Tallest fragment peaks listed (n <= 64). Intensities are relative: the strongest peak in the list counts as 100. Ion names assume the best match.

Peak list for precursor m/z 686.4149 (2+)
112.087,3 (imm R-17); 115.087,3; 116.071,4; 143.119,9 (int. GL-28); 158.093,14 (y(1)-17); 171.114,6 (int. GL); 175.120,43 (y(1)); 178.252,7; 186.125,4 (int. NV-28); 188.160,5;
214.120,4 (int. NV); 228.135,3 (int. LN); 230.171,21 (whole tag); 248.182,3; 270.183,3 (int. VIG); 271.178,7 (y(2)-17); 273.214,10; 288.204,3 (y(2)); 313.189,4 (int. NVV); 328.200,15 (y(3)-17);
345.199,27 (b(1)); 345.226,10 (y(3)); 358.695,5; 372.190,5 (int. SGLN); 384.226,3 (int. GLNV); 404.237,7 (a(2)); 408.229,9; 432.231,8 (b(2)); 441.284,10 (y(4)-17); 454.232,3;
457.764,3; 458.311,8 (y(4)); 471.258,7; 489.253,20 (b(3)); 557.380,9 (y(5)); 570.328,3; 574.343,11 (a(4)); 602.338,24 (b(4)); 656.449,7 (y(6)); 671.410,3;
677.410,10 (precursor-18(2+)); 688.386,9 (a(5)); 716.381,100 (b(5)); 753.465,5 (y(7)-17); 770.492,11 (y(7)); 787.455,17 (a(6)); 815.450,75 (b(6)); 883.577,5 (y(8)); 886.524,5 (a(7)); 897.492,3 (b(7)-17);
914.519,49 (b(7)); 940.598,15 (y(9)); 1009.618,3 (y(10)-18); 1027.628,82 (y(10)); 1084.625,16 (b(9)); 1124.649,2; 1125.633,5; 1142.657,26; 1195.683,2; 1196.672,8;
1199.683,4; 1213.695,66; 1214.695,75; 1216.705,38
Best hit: [TMT6plex]-DSGLNVVIGLR (prob. 0.99)
Formula: C57[13C]4H107N16[15N]O18 | Calculated monoisotopic mass: 1370.8085 Da | Bonds covered: 10 of 10 | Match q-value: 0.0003 | Source protein: Ketol-acid reductoisomerase (NADP(+)) (ilvC, B8FU98) | Protein positions: 38-48 | Protein's organism: Desulfitobacterium hafniense | Neutral mass: 1370.815 Da | Residues the ladder does not order: none

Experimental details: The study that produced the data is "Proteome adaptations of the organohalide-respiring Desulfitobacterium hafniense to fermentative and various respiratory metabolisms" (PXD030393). The sample material stems from Desulfitobacterium hafniense DCB-2. Recorded for this sample: strain: DCB-2; material: cells; extract: OFF-Gel peptide fraction; fraction: 03. Proteins were cut into peptides with trypsin. Fragmentation was carried out by HCD, with Orbitrap Fusion Lumos as the instrument.